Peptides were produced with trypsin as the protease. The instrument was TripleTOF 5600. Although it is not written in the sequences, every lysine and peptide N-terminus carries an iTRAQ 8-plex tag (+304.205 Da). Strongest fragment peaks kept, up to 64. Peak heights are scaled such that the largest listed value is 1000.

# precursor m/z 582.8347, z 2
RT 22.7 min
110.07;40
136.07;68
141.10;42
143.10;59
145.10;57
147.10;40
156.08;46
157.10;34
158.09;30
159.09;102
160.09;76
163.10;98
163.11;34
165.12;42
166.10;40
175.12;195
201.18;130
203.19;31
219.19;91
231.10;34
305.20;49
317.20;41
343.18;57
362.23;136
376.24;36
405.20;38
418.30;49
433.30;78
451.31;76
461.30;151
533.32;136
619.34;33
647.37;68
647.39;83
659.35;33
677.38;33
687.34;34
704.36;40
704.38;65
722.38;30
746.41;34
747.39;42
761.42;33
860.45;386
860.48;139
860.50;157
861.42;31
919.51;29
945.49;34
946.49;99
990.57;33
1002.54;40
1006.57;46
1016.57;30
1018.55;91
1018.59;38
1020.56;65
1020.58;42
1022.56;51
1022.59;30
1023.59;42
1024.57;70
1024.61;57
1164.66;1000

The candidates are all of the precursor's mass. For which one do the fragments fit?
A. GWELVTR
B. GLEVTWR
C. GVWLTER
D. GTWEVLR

(C)

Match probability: 98%
Identified fragments:
158.09,y1-NH3
159.09,immonium W
175.12,y1
362.23,b1
405.20,y3
433.30,a2
461.30,b2
647.37,b3
687.34,y5-NH3
704.36,y5
1164.66,precursor